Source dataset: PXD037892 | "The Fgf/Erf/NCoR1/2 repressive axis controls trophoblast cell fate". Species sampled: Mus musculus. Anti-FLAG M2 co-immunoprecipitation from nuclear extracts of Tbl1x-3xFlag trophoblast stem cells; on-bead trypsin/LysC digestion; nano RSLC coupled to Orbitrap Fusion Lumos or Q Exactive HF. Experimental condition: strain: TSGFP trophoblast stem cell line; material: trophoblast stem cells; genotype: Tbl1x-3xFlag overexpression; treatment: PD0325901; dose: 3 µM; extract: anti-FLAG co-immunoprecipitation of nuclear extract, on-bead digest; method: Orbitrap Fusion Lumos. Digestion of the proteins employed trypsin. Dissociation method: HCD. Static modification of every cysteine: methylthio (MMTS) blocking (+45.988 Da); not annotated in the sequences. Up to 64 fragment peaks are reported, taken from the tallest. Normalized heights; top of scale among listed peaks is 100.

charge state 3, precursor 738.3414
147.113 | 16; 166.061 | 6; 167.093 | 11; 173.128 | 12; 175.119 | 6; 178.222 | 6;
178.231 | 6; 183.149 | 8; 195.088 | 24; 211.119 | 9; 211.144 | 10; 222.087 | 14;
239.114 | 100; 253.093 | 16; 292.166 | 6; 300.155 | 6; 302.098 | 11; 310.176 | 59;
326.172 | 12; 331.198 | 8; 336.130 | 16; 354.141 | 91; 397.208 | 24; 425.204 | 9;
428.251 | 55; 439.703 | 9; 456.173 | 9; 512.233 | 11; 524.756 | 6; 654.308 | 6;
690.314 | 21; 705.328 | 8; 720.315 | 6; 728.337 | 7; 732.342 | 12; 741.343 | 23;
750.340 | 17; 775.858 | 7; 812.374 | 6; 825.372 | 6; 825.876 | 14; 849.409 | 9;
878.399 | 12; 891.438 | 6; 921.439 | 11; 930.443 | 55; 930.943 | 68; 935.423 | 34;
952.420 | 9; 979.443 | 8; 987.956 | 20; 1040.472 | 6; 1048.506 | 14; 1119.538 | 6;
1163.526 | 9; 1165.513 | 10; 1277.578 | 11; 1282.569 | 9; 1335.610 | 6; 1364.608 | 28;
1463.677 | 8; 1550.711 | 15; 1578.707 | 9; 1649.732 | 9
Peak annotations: [(147.113, "y1+"), (167.093, "internal GH-CO"), (183.149, "internal PL-CO"), (195.088, "internal GH"), (211.119, "a2+"), (211.144, "internal PL"), (239.114, "b2+"), (253.093, "internal HD"), (292.166, "y2-H2O+"), (300.155, "internal LAD"), (310.176, "y2+"), (326.172, "internal DPL"), (336.130, "b3-H2O+"), (354.141, "b3+"), (397.208, "internal DPLA"), (425.204, "y3+"), (439.703, "y7++"), (524.756, "y9++"), (654.308, "y5+"), (732.342, "y13++"), (741.343, "y6+"), (750.340, "b7+"), (825.372, "y15++"), (849.409, "b8+"), (878.399, "y7+"), (921.439, "y17-H2O++"), (930.443, "y17++"), (930.943, "y17++ M+1"), (935.423, "y8+"), (952.420, "b18++"), (979.443, "y18-NH3++"), (987.956, "y18++"), (1048.506, "y9+"), (1163.526, "y10+"), (1165.513, "b11+"), (1277.578, "y11+"), (1335.610, "b13+"), (1364.608, "y12+"), (1463.677, "y13+"), (1578.707, "y14+"), (1649.732, "y15+")]
Proposed sequence: THDPLADVSNDLGHSTQDYK (0.99)
Calculated mass: 2212.0033 Da | Precursor error: -0.4 ppm | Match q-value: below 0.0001 | Protein: RNA polymerase II elongation factor ELL (Ell, O08856) | Organism: Mus musculus | Neutral mass: 2212.002 Da | Residues the ladder does not order: T1-H2, P4-L5, T16-Q17